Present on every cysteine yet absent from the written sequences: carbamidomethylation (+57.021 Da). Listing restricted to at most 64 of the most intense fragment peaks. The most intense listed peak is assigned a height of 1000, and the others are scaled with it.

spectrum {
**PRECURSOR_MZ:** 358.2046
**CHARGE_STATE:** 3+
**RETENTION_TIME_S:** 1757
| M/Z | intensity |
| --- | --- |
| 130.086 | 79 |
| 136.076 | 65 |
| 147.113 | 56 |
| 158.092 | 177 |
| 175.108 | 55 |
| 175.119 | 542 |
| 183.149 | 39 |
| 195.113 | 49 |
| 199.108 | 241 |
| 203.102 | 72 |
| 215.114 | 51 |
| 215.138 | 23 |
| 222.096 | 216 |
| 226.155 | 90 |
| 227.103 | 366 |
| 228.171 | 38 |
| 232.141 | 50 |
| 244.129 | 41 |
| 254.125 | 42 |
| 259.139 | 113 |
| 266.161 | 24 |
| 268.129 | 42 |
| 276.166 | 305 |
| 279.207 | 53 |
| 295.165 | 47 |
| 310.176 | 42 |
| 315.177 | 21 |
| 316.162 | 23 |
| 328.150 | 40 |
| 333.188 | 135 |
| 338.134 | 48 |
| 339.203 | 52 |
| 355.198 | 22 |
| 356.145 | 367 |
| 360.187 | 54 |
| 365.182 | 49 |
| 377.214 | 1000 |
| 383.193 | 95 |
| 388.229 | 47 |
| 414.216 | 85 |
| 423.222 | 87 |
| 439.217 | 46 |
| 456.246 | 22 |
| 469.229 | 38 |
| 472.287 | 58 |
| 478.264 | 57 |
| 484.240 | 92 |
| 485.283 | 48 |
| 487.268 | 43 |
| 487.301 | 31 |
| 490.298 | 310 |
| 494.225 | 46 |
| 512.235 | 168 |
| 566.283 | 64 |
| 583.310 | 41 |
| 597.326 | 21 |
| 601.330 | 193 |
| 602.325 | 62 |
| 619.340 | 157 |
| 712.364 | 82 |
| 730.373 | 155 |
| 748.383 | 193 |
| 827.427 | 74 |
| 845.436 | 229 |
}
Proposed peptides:
1. VKPEELTTR (confidence 0.99)
Modifications: none | Molecular formula: C46H81N13O16 | Calculated monoisotopic mass: 1071.5924 Da | Precursor error: -0.4 ppm | Explained intensity: 75% | Backbone bonds with an ion: 8 of 8 | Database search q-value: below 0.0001 | Protein match: Alanine--tRNA ligase (KK1_034049, A0A151RPK7) | Residues: 697-705 | Protein's organism: Cajanus cajan | Measured neutral mass: 1071.592 Da | Stretches of unproven order: none
Peak identities:
ion	m/z
y1	175.119
y2	276.166
y3	377.214
y4	490.298
y5	619.340
y5^2+	310.176
y6	748.383
y7	845.436
y7^2+	423.222
y8^2+	487.268
b2	228.171
b5	583.310
y1-NH3	158.092
y2-NH3	259.139
y3-NH3	360.187
y4-H2O	472.287
y5-H2O	601.330
y6-H2O	730.373
y7-H2O	827.427
y7-H2O^2+	414.216
y8-H2O^2+	478.264
b5-NH3	566.283
int. TT-CO	175.108
int. PE-CO	199.108
int. TT	203.102
int. LT	215.138
int. KP	226.155
int. PE	227.103
int. PEE-H2O	338.134
int. KPE	355.198
int. PEE	356.145
int. PEEL	469.229
int. KPEE	484.240

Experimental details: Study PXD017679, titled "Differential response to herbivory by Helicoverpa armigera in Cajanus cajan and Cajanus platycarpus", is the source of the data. Organism: Cajanus cajan. Sample details: material: leaf. Peptides were produced with trypsin as the protease. Note that the instrument was Q Exactive HF.